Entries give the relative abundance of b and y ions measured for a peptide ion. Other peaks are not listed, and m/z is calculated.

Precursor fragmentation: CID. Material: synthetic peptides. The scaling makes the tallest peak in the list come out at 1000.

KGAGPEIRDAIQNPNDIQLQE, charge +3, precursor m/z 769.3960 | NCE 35
276.119(50) y2
389.203(50) y3
462.749(20) b9++
517.262(80) y4
554.809(90) b11++
618.838(210) b12++
630.346(20) y5
675.860(220) b13++
724.386(10) b14++
781.408(30) b15++
809.463(20) b8
838.921(180) b16++
895.463(500) b17++
924.490(20) b9
956.468(80) y8
959.492(1000) b18++
1016.035(950) b19++
1025.514(20) y18++
1070.511(60) y9
1080.064(220) b20++
1089.543(50) y20++
1198.570(20) y10

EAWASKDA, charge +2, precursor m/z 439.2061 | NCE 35
201.087(167) b2
205.082(106) y2
333.177(545) y3
339.166(409) y6++
374.685(30) y7++
387.166(106) b3
394.682(439) b7++
420.209(1000) y4
458.203(76) b4
491.246(561) y5
545.235(45) b5
673.330(61) b6
677.325(303) y6
748.362(15) y7
788.357(61) b7

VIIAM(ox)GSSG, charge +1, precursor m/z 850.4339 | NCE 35
326.244(37) b3
397.281(73) b4
454.160(537) y5
525.197(976) y6
544.316(598) b5
601.338(439) b6
638.281(805) y7
688.370(927) b7
751.365(73) y8
775.402(1000) b8

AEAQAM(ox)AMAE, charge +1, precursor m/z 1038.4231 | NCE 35
400.183(10) b4
421.175(30) y4
568.211(40) y5
618.255(90) b6
639.248(50) y6
689.292(160) b7
767.306(30) y7
820.333(710) b8
838.343(130) y8
891.370(1000) b9

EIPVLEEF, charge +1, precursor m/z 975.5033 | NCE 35
439.255(170) b4
537.255(50) y4
552.339(60) b5
681.382(160) b6
733.377(1000) y6
810.424(400) b7

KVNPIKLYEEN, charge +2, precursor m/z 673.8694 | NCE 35
228.171(87) b2
262.103(109) y2
276.679(43) b5++
342.214(217) b3
391.146(65) y3
503.266(109) y8++
543.321(87) b9++
552.350(478) b5
554.209(283) y4
560.288(65) y9++
607.843(696) b10++
609.822(43) y10++
667.293(43) y5
680.445(174) b6
793.529(478) b7
795.388(370) y6
908.472(43) y7
956.593(435) b8
1005.525(1000) y8
1085.635(435) b9
1119.568(783) y9
1214.678(109) b10
1218.636(478) y10

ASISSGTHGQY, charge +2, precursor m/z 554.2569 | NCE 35
159.076(10) b2
182.081(210) y1
272.160(60) b3
310.140(10) y2
331.648(20) y6++
359.193(210) b4
367.161(40) y3
375.164(10) y7++
399.691(10) b9++
418.680(30) y8++
446.225(90) b5
463.720(570) b10++
475.222(760) y9++
503.246(20) b6
504.220(90) y4
518.738(110) y10++
604.294(20) b7
605.268(90) y5
662.289(470) y6
741.353(100) b8
749.321(570) y7
798.374(40) b9
836.353(1000) y8
926.433(740) b10
949.437(140) y9

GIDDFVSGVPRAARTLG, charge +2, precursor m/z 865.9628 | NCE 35
421.254(10) y8++
446.272(10) y4
499.299(20) y10++
517.309(20) y5
542.815(30) y11++
548.235(20) b5
572.293(20) b11++
588.346(40) y6
592.349(20) y12++
643.330(20) b13++
647.304(20) b6
665.883(1000) y13++
721.381(70) b14++
723.397(670) y14++
771.905(40) b15++
780.910(60) y15++
791.357(30) b8
828.447(40) b16++
837.452(30) y16++
841.500(50) y8
1084.622(20) y11
1143.579(30) b11
1183.691(20) y12
1330.759(20) y13

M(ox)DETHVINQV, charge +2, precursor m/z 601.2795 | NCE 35
246.145(50) y2
263.070(20) b2
360.188(150) y3
392.112(20) b3
470.248(270) y8++
473.272(30) y4
478.711(80) b8++
493.160(20) b4
527.762(10) y9++
542.740(1000) b9++
572.340(20) y5
630.219(20) b5
709.399(10) y6
729.287(70) b6
810.447(10) y7
842.371(460) b7
939.489(30) y8
956.414(160) b8
1084.473(20) b9

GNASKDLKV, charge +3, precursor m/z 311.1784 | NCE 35
118.086(125) y1
172.072(167) b2
180.136(42) y3++
237.650(83) y4++
243.109(83) b3
246.181(83) y2
287.135(125) b6++
301.697(250) y5++
343.677(42) b7++
345.213(292) y6++
359.265(333) y3
380.732(1000) y7++
407.725(667) b8++
437.753(42) y8++
474.292(208) y4

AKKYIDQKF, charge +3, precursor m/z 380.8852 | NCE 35
147.594(11) y2++
166.086(383) y1
200.139(170) b2
246.152(43) b4++
269.137(32) y4++
294.181(170) y2
302.694(277) b5++
325.679(85) y5++
328.234(64) b3
360.208(1000) b6++
407.211(43) y6++
422.240(372) y3
424.237(32) b7++
471.258(649) y7++
488.285(809) b8++
491.298(106) b4
535.306(670) y8++
537.267(511) y4
604.382(96) b5
650.351(64) y5
719.409(213) b6
813.414(21) y6
847.467(74) b7

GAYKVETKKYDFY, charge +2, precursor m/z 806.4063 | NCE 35
292.129(60) b3
329.150(50) y2
420.224(40) b4
503.290(20) b9++
519.293(150) b5
584.822(90) b10++
596.798(10) y9++
607.240(30) y4
642.335(340) b11++
648.335(110) b6
660.845(120) y10++
715.869(1000) b12++
735.335(170) y5
742.377(140) y11++
749.383(80) b7
777.896(20) y12++
863.430(80) y6
877.478(120) b8
964.477(170) y7
1005.573(100) b9
1093.520(230) y8
1168.636(60) b10
1192.589(220) y9
1283.663(90) b11
1320.683(30) y10